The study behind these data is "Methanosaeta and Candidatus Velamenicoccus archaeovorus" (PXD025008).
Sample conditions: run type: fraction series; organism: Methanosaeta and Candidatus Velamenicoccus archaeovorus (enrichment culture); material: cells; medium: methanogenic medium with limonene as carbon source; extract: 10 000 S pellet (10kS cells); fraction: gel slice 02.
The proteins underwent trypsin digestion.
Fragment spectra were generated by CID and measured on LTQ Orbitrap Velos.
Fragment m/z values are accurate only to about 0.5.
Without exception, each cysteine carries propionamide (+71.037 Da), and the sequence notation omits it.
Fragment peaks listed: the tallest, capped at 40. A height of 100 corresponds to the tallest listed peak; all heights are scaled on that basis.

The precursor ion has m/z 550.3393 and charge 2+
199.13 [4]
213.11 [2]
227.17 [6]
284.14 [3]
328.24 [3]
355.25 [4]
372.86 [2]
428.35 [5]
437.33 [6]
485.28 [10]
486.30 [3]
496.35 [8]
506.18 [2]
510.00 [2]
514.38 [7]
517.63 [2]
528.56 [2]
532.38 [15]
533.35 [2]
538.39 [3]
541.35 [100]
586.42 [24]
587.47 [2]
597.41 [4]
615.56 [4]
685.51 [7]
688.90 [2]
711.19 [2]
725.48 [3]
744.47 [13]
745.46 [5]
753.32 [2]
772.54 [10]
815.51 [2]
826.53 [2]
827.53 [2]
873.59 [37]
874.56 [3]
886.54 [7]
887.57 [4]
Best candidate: ILTSVTPQLK [near certain]
Mods: none
Explained intensity: 71%
Backbone bonds with an ion: 5 of 9
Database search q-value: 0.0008
Neutral mass: 1098.664 Da
Matched peaks:
b2+: 227.17
b3+: 328.24
y8++: 437.33
y4+: 485.28
y4+ isotope: 486.30
b5-H2O+: 496.35
b5+: 514.38
p-H2O++: 541.35
y5+: 586.42
b6-H2O+: 597.41
b6+: 615.56
y6+: 685.51
y7+: 772.54
y8+: 873.59
y8+ isotope: 874.56